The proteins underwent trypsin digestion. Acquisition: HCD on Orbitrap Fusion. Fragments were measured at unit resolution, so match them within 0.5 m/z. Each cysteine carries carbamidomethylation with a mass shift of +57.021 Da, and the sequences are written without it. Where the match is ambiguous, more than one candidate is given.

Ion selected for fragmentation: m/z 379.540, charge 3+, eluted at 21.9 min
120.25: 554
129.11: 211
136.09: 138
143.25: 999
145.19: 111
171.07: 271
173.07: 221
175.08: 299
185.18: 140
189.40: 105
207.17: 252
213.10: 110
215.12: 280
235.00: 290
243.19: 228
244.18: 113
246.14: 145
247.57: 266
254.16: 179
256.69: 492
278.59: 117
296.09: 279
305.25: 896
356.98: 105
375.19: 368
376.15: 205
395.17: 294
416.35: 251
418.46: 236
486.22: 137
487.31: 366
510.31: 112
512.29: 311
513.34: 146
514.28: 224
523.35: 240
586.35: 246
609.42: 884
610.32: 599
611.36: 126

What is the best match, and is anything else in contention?
AVIEDPHTVR (confidence 98%)

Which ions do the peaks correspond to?
y1 at 175.08; y3 at 375.19; y4 at 512.29; y4^2 at 256.69; y5 at 609.42; y5^2 at 305.25; b2 at 171.07; b4-18 at 395.17

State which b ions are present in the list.
b2.

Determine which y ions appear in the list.
y1, y3, y4 and y5.

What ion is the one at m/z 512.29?
The identity of the m/z 512.29 peak is y4: the last 4 residues (HTVR), charge 1+.